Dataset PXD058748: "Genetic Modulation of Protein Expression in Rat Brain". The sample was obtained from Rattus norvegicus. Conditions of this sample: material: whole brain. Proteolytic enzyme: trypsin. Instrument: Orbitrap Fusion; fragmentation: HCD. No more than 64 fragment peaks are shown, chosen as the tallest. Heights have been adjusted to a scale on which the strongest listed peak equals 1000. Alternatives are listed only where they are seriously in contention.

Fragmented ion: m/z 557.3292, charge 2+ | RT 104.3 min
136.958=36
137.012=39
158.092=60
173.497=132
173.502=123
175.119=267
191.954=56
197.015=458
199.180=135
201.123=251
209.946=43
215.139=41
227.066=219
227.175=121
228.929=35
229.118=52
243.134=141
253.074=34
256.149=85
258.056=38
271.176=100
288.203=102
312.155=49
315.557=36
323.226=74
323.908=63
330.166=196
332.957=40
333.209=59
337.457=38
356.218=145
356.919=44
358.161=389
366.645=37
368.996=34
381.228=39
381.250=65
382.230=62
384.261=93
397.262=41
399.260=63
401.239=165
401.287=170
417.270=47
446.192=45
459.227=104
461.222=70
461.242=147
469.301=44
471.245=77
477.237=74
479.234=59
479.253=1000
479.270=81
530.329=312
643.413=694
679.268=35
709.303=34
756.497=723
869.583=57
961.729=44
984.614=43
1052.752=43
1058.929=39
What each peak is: 175.119 = y1 +R, 288.203 = y2 +L, 401.287 = y3 +L, 530.329 = y4 +E, 643.413 = y5 +L, 756.497 = y6 +L, 869.583 = y7 +I, 984.614 = y8 +D, 358.161 = b3 +[Acetyl]-SDI, 471.245 = b4 +L, 158.092 = y1-NH3, 271.176 = y2-NH3, 384.261 = y3-NH3, 227.066 = b2-H2O, 330.166 = a3, 199.180 = IL-CO internal, 201.123 = DI-CO internal, 215.139 = LE-CO internal, 227.175 = IL internal, 229.118 = DI internal, 243.134 = LE internal, 356.218 = LLE internal, 469.301 = ILLE internal
Top candidate: [Acetyl]-SDILLELLR (prob. 99%)
Mods: acetylation on the N-terminus
Monoisotopic mass: 1112.6441 Da
Explained intensity: 54%
Bond coverage: 8 of 8
Protein: inositol-1,4-bisphosphate 1-phosphatase (Inpp1, A0ABK0LV86)
Protein's organism: Rattus norvegicus
Order not fixed by the main ion series: none